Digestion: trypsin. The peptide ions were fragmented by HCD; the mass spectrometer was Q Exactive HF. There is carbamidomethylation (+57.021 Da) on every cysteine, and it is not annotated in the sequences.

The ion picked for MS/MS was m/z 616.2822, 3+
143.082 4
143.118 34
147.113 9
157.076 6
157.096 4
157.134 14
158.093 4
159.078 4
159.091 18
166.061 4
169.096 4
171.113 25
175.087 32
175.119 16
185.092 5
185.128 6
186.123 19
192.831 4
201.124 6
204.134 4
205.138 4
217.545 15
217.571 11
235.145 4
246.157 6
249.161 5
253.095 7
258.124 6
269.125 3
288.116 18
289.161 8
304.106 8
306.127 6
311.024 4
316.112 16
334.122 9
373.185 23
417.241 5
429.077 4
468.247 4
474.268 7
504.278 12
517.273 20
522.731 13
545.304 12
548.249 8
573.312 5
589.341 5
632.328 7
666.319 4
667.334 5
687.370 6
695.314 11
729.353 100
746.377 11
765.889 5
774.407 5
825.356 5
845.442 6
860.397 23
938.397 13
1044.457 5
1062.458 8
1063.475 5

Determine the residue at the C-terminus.
It is arginine (R).

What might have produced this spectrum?
DREFFENYNQSLER
Estimated confidence: confident

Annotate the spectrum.
- 158.093: y1-NH3
- 175.119: y1
- 373.185: a3
- 417.241: y3
- 504.278: y4
- 548.249: b4
- 695.314: b5
- 729.353: y6-NH3
- 746.377: y6
- 938.397: b7

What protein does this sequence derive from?
Superkiller complex protein 3 (SKIC3, A0A3Q1M8Y4), residues 1521 to 1534.

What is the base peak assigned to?
The peak at m/z 729.353 is the ion y6-NH3, which here means the last 6 residues (NQSLER), charge 1+ after loss of ammonia.

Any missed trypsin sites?
Yes, 1: after R2.

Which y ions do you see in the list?
y1, y3, y4 and y6.